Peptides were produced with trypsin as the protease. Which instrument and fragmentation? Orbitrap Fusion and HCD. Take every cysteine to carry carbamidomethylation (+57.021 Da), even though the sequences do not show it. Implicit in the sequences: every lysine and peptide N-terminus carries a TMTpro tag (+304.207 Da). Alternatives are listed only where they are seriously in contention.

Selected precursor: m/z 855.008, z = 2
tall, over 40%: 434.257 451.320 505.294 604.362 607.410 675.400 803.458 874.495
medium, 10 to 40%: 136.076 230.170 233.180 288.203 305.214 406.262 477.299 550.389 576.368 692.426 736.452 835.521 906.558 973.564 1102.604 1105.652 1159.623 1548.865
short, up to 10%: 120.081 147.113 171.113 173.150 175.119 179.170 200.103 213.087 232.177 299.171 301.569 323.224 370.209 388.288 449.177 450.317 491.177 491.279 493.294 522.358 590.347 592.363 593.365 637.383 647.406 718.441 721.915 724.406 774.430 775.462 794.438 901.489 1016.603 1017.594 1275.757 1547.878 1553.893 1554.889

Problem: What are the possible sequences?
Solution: EAVAQAVEGVK (confidence 99%)

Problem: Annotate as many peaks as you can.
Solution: 171.113 [int. AV]; 200.103 [int. AQ]; 299.171 [int. VAQ]; 305.214 [intact tag]; 370.209 [int. AVAQ]; 406.262 [a(1)]; 434.257 [b(1)]; 451.320 [y(1)]; 477.299 [a(2)]; 505.294 [b(2)]; 550.389 [y(2)]; 576.368 [a(3)]; 604.362 [b(3)]; 607.410 [y(3)]; 647.406 [a(4)]; 675.400 [b(4)]; 718.441 [y(4)-18]; 736.452 [y(4)]; 775.462 [a(5)]; 803.458 [b(5)]; 835.521 [y(5)]; 874.495 [b(6)]; 906.558 [y(6)]; 973.564 [b(7)]; 1016.603 [y(7)-18]; 1017.594 [y(7)-17]; 1102.604 [b(8)]; 1105.652 [y(8)]; 1159.623 [b(9)]; 1275.757 [y(10)]

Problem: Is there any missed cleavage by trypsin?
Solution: Zero missed sites.

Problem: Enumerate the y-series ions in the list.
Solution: y1, y2, y3, y4, y5, y6, y8 and y10.

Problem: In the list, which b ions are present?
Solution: b1, b2, b3, b4, b5, b6, b7, b8 and b9.

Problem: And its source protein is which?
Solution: Pro-interleukin-16 (Il16, A0A8I6AF93), residues 551 to 561.